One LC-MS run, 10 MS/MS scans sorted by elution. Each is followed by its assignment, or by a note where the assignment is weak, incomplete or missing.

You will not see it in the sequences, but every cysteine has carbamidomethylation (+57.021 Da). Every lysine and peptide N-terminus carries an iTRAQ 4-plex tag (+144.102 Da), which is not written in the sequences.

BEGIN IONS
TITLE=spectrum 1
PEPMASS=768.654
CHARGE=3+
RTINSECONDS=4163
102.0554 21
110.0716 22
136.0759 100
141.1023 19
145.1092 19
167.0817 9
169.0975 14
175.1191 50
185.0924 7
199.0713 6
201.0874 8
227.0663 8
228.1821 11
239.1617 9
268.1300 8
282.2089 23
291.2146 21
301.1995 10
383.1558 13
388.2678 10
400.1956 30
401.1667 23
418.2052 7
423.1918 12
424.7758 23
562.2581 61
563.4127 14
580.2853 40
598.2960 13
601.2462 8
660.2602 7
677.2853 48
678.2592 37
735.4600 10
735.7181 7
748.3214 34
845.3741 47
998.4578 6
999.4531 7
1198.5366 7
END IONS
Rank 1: DASPT(+79.97)PSTDAEYPAN(+0.98)GSGADR [fairly confident]
Calculated monoisotopic mass: 2302.9349 Da; Protein match: Cytoplasmic protein NCK2 (Nck2, O55033)
Explained peaks:
imm. E 102.0554
imm. Y 136.0759
internal PA-CO 141.1023
intact tag 145.1092
internal SP-H2O 167.0817
internal PA 169.0975
y1+ 175.1191
internal SP 185.0924
internal AE 201.0874
b3-H2O+ 400.1956
internal PSTD 401.1667
b3+ 418.2052
y9++ 423.1918
y6+ 562.2581
b5-H3PO4+ 598.2960
internal PSTDAE 601.2462
y7-NH3+ 660.2602
y7+ 677.2853
b5-H2O+ 678.2592
y8+ 748.3214
y9+ 845.3741
b9-H3PO4+ 998.4578
b9-H3PO4+ isotope 999.4531
b11-H3PO4+ 1198.5366

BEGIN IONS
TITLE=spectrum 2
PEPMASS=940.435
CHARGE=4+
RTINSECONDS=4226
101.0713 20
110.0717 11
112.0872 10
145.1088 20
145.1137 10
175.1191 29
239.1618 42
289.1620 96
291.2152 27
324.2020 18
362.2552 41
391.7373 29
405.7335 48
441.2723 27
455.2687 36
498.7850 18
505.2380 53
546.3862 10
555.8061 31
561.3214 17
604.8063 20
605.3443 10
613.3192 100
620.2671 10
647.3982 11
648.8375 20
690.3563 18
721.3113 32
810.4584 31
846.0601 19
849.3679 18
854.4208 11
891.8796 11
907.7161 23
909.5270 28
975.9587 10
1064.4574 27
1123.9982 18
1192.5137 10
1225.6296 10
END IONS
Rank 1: TKEYVSNDAT(+79.97)QSDDEEKLQSQQTDTDGGR with an M+1 precursor [leaning]; or TKEYVSNDATQS(+79.97)DDEEKLQSQQTDTDGGR with an M+1 precursor [doubtful]
Protein match: WD repeat-containing protein 44 (Wdr44, Q6NVE8)
Explained peaks, assuming the first:
imm. Q 101.0713
imm. R-NH3 112.0872
intact tag 145.1088
y1+ 175.1191
y3+ 289.1620
b3++ 324.2020
b4++ 405.7335
b5++ 455.2687
b6++ 498.7850
y5+ 505.2380
b7++ 555.8061
b8-NH3++ 604.8063
b8++ 613.3192
y6+ 620.2671
b3+ 647.3982
b9++ 648.8375
b10-H3PO4++ 690.3563
y7+ 721.3113
b4+ 810.4584
y8+ 849.3679
b5+ 909.5270
y16++ 975.9587
y10+ 1064.4574
y11+ 1192.5137
b8+ 1225.6296

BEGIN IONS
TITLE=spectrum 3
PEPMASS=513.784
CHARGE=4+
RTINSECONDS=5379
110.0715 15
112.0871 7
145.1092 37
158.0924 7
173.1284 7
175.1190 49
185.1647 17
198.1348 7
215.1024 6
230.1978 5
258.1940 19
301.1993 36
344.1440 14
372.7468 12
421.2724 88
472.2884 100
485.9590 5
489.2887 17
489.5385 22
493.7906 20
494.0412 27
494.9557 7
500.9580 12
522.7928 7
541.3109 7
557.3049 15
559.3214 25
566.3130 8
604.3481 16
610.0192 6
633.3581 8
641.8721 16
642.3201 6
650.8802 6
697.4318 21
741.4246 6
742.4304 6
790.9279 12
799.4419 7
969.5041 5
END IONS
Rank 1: LVDSLS(+79.97)Q(+0.98)RSPKPSLR [fairly confident]
Calculated monoisotopic mass: 2051.1020 Da; Protein match: Septin-9 (Septin9, Q80UG5)
Explained peaks:
imm. R-NH3 112.0871
intact tag 145.1092
y1-NH3+ 158.0924
y1+ 175.1190
internal VD 215.1024
a1+ 230.1978
b1+ 258.1940
y5++ 372.7468
y6++ 421.2724
b3+ 472.2884
parent-H3PO4++++ 489.2887
parent-H3PO4++++ isotope 489.5385
b4-H2O+ 541.3109
b9-H3PO4++ 557.3049
b4+ 559.3214
y10-H3PO4++ 641.8721
b6-H3PO4+ 741.4246
y13-H3PO4++ 799.4419

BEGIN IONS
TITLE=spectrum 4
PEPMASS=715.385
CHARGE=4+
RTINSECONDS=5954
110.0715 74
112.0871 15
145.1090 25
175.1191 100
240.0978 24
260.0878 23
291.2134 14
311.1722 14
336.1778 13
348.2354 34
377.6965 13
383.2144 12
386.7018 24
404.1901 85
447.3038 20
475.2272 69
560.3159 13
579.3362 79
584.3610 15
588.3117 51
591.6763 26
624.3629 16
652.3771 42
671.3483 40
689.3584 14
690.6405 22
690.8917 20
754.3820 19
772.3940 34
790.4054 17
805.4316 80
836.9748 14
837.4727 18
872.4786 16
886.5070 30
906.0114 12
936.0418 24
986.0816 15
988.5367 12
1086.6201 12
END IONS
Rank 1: SGDALTTVVVKQERLS(+79.97)PEPVAHR with an M+1 precursor [confident]
Calculated monoisotopic mass: 2856.5102 Da; Protein match: Smad nuclear-interacting protein 1 (Snip1, Q8BIZ6)
Explained peaks:
imm. H 110.0715
imm. R-NH3 112.0871
intact tag 145.1090
y1+ 175.1191
y3+ 383.2144
b3+ 404.1901
b4+ 475.2272
a5+ 560.3159
y5+ 579.3362
b5+ 588.3117
b14+++ 591.6763
b6-H2O+ 671.3483
b6+ 689.3584
parent-H3PO4++++ 690.6405
parent-H3PO4++++ isotope 690.8917
b7-H2O+ 772.3940
b7+ 790.4054
y7+ 805.4316
y13-H3PO4++ 836.9748
y13-H3PO4++ isotope 837.4727
y14-H3PO4++ 886.5070
y15-H3PO4++ 936.0418
b9+ 988.5367
y18-H3PO4++ 1086.6201

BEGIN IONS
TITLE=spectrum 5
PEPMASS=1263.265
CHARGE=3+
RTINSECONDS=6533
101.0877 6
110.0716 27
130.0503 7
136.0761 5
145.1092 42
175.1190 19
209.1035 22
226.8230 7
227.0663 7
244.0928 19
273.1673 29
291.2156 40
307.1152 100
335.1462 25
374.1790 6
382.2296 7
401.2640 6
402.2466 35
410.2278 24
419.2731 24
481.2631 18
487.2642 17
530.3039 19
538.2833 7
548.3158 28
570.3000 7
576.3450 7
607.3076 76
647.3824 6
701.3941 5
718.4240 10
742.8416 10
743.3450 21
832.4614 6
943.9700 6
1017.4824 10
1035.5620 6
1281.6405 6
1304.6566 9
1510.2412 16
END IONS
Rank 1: QHAGS(+79.97)PPTDM(+15.99)RPAPTSGFPISDYTTTNAVEQK with an M+2 precursor [leaning]
Explained peaks:
imm. H 110.0716
imm. Y 136.0761
intact tag 145.1092
internal HA 209.1035
b1+ 273.1673
y1+ 291.2156
a2+ 382.2296
y2-H2O+ 401.2640
y2-NH3+ 402.2466
b2+ 410.2278
y2+ 419.2731
b3+ 481.2631
y3-H2O+ 530.3039
b4+ 538.2833
y3+ 548.3158
b5-H3PO4+ 607.3076
y4+ 647.3824
y5-NH3+ 701.3941
y5+ 718.4240
y6+ 832.4614
b9-H3PO4+ 1017.4824
y10-NH3+ 1281.6405

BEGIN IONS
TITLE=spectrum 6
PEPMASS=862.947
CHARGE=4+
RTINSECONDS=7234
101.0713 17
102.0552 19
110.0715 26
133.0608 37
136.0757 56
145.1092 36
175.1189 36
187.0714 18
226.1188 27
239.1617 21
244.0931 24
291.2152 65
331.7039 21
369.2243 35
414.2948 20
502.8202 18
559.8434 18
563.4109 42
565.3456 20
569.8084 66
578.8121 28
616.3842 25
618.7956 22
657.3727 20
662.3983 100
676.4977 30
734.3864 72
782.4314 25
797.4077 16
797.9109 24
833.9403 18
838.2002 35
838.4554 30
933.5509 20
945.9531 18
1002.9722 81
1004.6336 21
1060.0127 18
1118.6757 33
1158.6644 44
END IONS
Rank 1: LRPSRS(+79.97)AEDLTDGSYDDILNAEQLKK with an M+2 precursor [tentative]; or LRPS(+79.97)RSAEDLTDGSYDDILNAEQLKK with an M+2 precursor [tentative]
Protein match: Armadillo repeat-containing protein 10 (Armc10, Q9D0L7)
Explained peaks, assuming the first:
imm. Q 101.0713
imm. E 102.0552
imm. Y 136.0757
intact tag 145.1092
y1+ 291.2152
b2+ 414.2948
y6++ 502.8202
y7++ 559.8434
y2+ 563.4109
b9-H3PO4++ 569.8084
y8++ 616.3842
b9++ 618.7956
y3+ 676.4977
b12-H3PO4++ 734.3864
b17-H3PO4++ 1002.9722
y6+ 1004.6336
y7+ 1118.6757

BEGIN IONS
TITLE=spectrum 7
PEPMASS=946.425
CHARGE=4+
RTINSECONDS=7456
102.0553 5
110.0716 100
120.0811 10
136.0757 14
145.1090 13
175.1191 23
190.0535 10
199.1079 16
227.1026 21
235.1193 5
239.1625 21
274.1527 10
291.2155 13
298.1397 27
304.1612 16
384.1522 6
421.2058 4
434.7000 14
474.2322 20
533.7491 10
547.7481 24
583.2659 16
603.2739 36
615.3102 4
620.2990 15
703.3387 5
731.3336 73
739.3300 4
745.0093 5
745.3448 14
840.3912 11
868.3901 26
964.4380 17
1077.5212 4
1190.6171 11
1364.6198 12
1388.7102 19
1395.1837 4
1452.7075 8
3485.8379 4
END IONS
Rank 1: EAEEQHPEAVNWEDRPST(+79.97)PTILGYEVM(+15.99)EER with an M+1 precursor [tentative]; or EAEEQHPEAVNWEDRPS(+79.97)TPTILGYEVM(+15.99)EER with an M+1 precursor [doubtful]; or EAEEQHPEAVNWEDRPSTPTILGY(+79.97)EVM(+15.99)EER with an M+1 precursor [doubtful]
Protein match: Sorting nexin-16 (Snx16, Q8C080)
Explained peaks, assuming the first:
imm. E 102.0553
imm. H 110.0716
imm. Y 136.0757
intact tag 145.1090
y1+ 175.1191
internal PT 199.1079
internal PE 227.1026
internal HP 235.1193
b1+ 274.1527
internal PEA 298.1397
y2+ 304.1612
b6++ 434.7000
b3+ 474.2322
b8++ 547.7481
b9++ 583.2659
b4+ 603.2739
y5-CH4SO+ 615.3102
a5+ 703.3387
b5+ 731.3336
b6+ 868.3901
y8-CH4SO+ 964.4380
y9-CH4SO+ 1077.5212
y12-CH4SO+ 1388.7102
y12+ 1452.7075

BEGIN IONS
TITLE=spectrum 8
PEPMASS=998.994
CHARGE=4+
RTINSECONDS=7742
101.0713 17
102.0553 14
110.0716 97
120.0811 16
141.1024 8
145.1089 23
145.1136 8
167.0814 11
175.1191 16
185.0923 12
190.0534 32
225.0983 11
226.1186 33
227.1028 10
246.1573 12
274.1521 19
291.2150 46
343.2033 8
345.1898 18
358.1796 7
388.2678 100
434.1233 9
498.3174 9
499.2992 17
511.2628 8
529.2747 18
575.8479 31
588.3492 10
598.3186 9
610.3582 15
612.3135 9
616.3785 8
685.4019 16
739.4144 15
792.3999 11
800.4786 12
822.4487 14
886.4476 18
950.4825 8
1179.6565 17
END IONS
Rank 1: EAPSPLM(+15.99)IHSPQMPQFQSLTHQS(+79.97)PPQQNVQPK with an M+1 precursor [tentative]; or EAPSPLM(+15.99)IHS(+79.97)PQMPQFQSLTHQSPPQQNVQPK with an M+1 precursor [doubtful]; or EAPSPLM(+15.99)IHSPQMPQFQS(+79.97)LTHQSPPQQNVQPK with an M+1 precursor [doubtful]; or EAPSPLM(+15.99)IHSPQMPQFQSLT(+79.97)HQSPPQQNVQPK with an M+1 precursor [doubtful]
Protein match: Bromodomain-containing protein 4 (Brd4, Q9ESU6)
Explained peaks, assuming the first:
imm. Q 101.0713
imm. E 102.0553
imm. H 110.0716
imm. F 120.0811
intact tag 145.1089
internal PS-H2O 167.0814
internal PS 185.0923
internal HS 225.0983
internal PQ 226.1186
a1+ 246.1573
b1+ 274.1521
y1+ 291.2150
b2+ 345.1898
internal PLM(+15.99) 358.1796
y2+ 388.2678
y3-H2O+ 498.3174
y3-NH3+ 499.2992
b4-H2O+ 511.2628
b4+ 529.2747
b10++ 612.3135
b6+ 739.4144
b7-CH4SO+ 822.4487
b7+ 886.4476
y9+ 1179.6565

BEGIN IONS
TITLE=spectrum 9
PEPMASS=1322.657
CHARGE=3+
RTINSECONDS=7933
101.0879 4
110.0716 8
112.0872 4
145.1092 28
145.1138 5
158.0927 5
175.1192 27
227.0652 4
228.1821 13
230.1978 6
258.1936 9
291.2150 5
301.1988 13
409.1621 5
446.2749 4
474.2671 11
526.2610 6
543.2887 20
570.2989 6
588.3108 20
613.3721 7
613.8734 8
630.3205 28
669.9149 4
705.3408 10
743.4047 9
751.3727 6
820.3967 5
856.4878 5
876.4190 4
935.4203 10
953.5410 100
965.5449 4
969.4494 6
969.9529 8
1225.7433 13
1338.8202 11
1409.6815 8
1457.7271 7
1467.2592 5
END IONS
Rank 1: ISENYS(+79.97)DKSDVENADESSSSILKPLISPAAER with an M+2 precursor [leaning]; or ISENYSDKS(+79.97)DVENADESSSSILKPLISPAAER with an M+2 precursor [doubtful]
Protein match: Electrogenic sodium bicarbonate cotransporter 1 (Slc4a4, O88343)
Explained peaks, assuming the first:
imm. R-NH3 112.0872
intact tag 145.1092
y1-NH3+ 158.0927
y1+ 175.1192
a1+ 230.1978
b1+ 258.1936
a3+ 446.2749
b3+ 474.2671
y5-NH3+ 526.2610
y5+ 543.2887
b4-H2O+ 570.2989
b4+ 588.3108
y10++ 613.3721
y10++ isotope 613.8734
y6+ 630.3205
y11++ 669.9149
b10-H3PO4++ 705.3408
y7+ 743.4047
b5+ 751.3727
b6-H3PO4+ 820.3967
y8+ 856.4878
b13-H3PO4++ 876.4190
b7-H3PO4+ 935.4203
y9+ 953.5410
b15-H3PO4++ 969.4494
b15-H3PO4++ isotope 969.9529
y10+ 1225.7433
y11+ 1338.8202
b10-H3PO4+ 1409.6815

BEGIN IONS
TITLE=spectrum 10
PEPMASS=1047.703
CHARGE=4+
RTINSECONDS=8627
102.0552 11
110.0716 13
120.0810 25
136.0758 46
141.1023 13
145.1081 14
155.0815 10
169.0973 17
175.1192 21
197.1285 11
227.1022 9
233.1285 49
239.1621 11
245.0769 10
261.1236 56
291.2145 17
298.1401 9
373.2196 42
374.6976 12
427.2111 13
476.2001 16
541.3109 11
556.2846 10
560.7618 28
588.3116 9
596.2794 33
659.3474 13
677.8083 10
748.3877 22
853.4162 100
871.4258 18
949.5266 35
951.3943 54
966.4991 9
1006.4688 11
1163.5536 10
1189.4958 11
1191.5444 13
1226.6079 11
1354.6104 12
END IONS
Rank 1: RANFDEENAYFEDEEEDSSNVDLPYIPAENS(+79.97)PTR with an M+1 precursor [leaning]; or RANFDEENAYFEDEEEDSSN(+0.98)VDLPYIPAENS(+79.97)PTR [doubtful]
Protein match: ATP-dependent RNA helicase DDX42 (Ddx42, Q810A7)
Explained peaks, assuming the first:
imm. E 102.0552
imm. F 120.0810
imm. Y 136.0758
internal PA-CO 141.1023
intact tag 145.1081
internal PA 169.0973
y1+ 175.1192
internal PY-CO 233.1285
internal DE 245.0769
internal PY 261.1236
internal PAE 298.1401
y3+ 373.2196
b5++ 374.6976
y8-H3PO4++ 427.2111
y8++ 476.2001
y5-H3PO4+ 556.2846
b8++ 560.7618
b9++ 596.2794
b10++ 677.8083
b5+ 748.3877
y8-H3PO4+ 853.4162
y8+ 951.3943
y9-H3PO4+ 966.4991
b7+ 1006.4688
a9+ 1163.5536
b9+ 1191.5444
y11-H3PO4+ 1226.6079
b10+ 1354.6104

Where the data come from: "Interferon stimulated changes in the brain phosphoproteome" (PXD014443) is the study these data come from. The sample was sourced from Mus musculus. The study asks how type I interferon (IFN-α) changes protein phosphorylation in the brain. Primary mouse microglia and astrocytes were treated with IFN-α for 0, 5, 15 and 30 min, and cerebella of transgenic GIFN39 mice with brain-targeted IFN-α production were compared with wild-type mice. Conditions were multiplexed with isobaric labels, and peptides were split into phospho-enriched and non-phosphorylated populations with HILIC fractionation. Conditions of this sample: material: primary astrocytes; extract: singly phosphorylated peptides; fraction: 2. The protease used was trypsin. What were the spectra measured on? Q Exactive.